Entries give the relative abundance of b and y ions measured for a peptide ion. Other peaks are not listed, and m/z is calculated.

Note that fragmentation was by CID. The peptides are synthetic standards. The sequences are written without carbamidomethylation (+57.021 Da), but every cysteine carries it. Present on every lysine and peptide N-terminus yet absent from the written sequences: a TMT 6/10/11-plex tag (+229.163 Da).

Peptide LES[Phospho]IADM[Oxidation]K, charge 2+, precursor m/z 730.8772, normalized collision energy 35
343.254	14.0 (b1)
376.276	100.0 (y1)
472.297	29.0 (b2)
495.232	2.0 (y6^2)
523.311	60.0 (y2)
559.754	5.0 (y7^2)
638.338	10.0 (y3)
639.295	7.0 (b3)
709.375	69.0 (y4)
822.459	27.0 (y5)
823.416	15.0 (b5)
938.443	46.0 (b6)
989.458	13.0 (y6)
1085.479	8.0 (b7)
1118.500	5.0 (y7)

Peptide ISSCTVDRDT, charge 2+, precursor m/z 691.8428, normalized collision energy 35
343.254	11.6 (b1)
391.194	31.4 (y3)
430.286	7.0 (b2)
477.203	1.2 (y8^2)
506.221	3.5 (y4)
517.318	7.0 (b3)
520.719	4.7 (y9^2)
574.800	20.9 (b8^2)
605.289	4.7 (y5)
632.314	100.0 (b9^2)
677.349	9.3 (b4)
706.337	2.3 (y6)
778.397	15.1 (b5)
866.367	3.5 (y7)
877.465	16.3 (b6)
953.399	5.8 (y8)
992.492	58.2 (b7)
1040.431	29.1 (y9)

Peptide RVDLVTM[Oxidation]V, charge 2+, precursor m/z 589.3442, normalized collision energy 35
265.122	11.1 (y2)
366.169	22.2 (y3)
406.763	22.2 (b5^2)
457.287	44.4 (b6^2)
530.805	100.0 (b7^2)
578.322	22.2 (y5)
600.367	66.7 (b3)
713.451	11.1 (b4)
812.519	44.4 (b5)
913.567	11.1 (b6)

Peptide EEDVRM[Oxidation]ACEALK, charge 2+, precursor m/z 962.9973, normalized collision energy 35
359.213	6.9 (b1)
376.276	25.0 (y1)
460.757	2.8 (y6^2)
488.255	13.9 (b2)
489.360	11.1 (y2)
560.397	27.8 (y3)
603.282	100.0 (b3)
612.326	2.8 (y8^2)
661.860	90.3 (y9^2)
683.302	2.8 (b9^2)
689.440	5.6 (y4)
702.351	6.9 (b4)
719.373	9.7 (y10^2)
775.363	8.3 (b11^2)
783.895	31.9 (y11^2)
849.470	8.3 (y5)
858.452	11.1 (b5)
920.507	20.8 (y6)
1005.487	4.2 (b6)
1067.543	4.2 (y7)
1076.524	2.8 (b7)
1223.644	4.2 (y8)
1236.555	1.4 (b8)
1322.712	54.2 (y9)
1365.598	18.1 (b9)
1436.635	5.6 (b10)
1437.739	6.9 (y10)
1549.719	22.2 (b11)
1566.782	4.2 (y11)

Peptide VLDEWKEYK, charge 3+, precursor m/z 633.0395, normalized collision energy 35
329.239	14.0 (b1)
376.276	10.0 (y1)
442.323	8.0 (b2)
513.323	17.0 (y4^2)
539.339	22.0 (y2)
557.350	80.0 (b3)
606.363	66.0 (y5^2)
615.368	24.0 (b6^2)
668.382	13.0 (y3)
670.884	100.0 (y6^2)
679.890	33.0 (b7^2)
686.392	23.0 (b4)
728.398	20.0 (y7^2)
761.421	11.0 (b8^2)
784.940	39.0 (y8^2)
872.472	96.0 (b5)
1025.640	1.0 (y4)